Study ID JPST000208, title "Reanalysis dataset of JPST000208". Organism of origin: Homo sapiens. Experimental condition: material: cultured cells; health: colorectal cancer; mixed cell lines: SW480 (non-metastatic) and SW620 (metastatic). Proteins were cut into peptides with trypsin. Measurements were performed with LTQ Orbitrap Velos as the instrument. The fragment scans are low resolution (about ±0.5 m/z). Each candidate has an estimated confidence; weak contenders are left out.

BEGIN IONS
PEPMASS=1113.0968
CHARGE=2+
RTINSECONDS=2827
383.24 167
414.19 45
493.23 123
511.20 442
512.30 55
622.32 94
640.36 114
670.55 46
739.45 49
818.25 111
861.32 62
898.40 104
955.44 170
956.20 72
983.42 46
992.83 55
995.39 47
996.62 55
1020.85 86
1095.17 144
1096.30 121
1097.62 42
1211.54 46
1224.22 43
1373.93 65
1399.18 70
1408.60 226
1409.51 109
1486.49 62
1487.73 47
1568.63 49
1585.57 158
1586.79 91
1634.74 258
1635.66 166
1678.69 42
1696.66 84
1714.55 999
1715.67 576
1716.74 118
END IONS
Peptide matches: {"SVESTSPEPSKIMLVEPPVAK": 0.99}
Bond coverage: 9 of 20 | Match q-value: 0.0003 | Taxon: Homo sapiens | Measured neutral mass: 2224.179 Da
Ions assigned: 414.19 y4, 493.23 y5-18, 511.20 y5, 512.30 y5 isotope, 640.36 y6, 739.45 y7, 818.25 y15^2, 861.32 y16^2, 955.44 y18^2, 983.42 y9, 1408.60 y13, 1409.51 y13 isotope, 1486.49 b14, 1568.63 b15-17, 1585.57 b15, 1634.74 y15, 1635.66 y15 isotope, 1696.66 b16-18, 1714.55 b16, 1715.67 b16 isotope